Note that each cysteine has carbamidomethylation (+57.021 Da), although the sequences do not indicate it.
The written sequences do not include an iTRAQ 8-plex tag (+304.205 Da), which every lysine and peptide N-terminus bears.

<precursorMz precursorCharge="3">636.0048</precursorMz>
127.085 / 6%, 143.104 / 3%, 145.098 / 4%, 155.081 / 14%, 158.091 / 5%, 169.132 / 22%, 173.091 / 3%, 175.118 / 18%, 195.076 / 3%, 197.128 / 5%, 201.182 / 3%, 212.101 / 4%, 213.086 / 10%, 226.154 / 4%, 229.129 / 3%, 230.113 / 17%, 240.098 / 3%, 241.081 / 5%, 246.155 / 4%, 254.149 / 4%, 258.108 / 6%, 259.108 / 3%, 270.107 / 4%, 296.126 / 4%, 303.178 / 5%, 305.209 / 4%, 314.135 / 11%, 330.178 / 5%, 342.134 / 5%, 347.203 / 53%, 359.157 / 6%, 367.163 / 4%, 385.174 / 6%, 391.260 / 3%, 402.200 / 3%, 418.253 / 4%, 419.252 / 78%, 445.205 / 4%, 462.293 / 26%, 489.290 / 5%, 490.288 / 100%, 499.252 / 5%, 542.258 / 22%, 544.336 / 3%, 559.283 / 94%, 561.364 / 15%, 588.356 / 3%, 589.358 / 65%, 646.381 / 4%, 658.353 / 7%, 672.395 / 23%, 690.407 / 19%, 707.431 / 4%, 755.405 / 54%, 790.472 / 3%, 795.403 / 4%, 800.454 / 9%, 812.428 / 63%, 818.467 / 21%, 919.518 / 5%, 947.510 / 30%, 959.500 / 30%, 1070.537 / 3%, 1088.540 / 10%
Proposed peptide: NAVTQEFGPVPDTAR
Certainty: confident, 99%
Lower-ranked matches: none
Modifications: only the fixed ones; Formula: C76[13C]7H132N23[15N]O27; Precursor mass error: +1.4 ppm; Matched intensity: 93%; Cleavages seen: 13 of 14; Source protein: Aconitate hydratase, mitochondrial (ACO2, A0ABI8ADN6)
Annotation: 490.288 is b2; 559.283 is y5; 419.252 is b1; 589.358 is b3; 812.428 is y8; 755.405 is y7; 347.203 is y3; 959.500 is y9; 947.510 is b6; 462.293 is a2; 672.395 is b4-H2O; 542.258 is y5-NH3; 169.132 is internal PV-CO; 818.467 is b5; 690.407 is b4; 175.118 is y1; 230.113 is internal TQ; 561.364 is a3; 155.081 is internal GP; 314.135 is internal PDT; 213.086 is internal PD; 1088.540 is y10; 800.454 is b5-H2O; 658.353 is y6; 127.085 is internal GP-CO; 359.157 is internal TQE; 385.174 is internal PDTA; 258.108 is internal QE; 158.091 is y1-NH3; 919.518 is a6; 330.178 is y3-NH3; 197.128 is internal PV; 246.155 is y2; 296.126 is internal PDT-H2O; 445.205 is y4-NH3; 795.403 is y8-NH3; 145.098 is internal TA-CO; 212.101 is internal TQ-H2O; 254.149 is internal GPV; 173.091 is internal TA; 391.260 is a1; 240.098 is internal QE-H2O; 790.472 is a5; 229.129 is y2-NH3; 1070.537 is y10-H2O

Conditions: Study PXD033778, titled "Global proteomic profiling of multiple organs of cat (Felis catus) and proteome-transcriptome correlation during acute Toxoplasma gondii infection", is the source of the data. In terms of species, the sample is from Felis catus. Conditions of this sample: time: 7 days post-infection. Digestion enzyme: trypsin. The instrument used was TripleTOF 5600.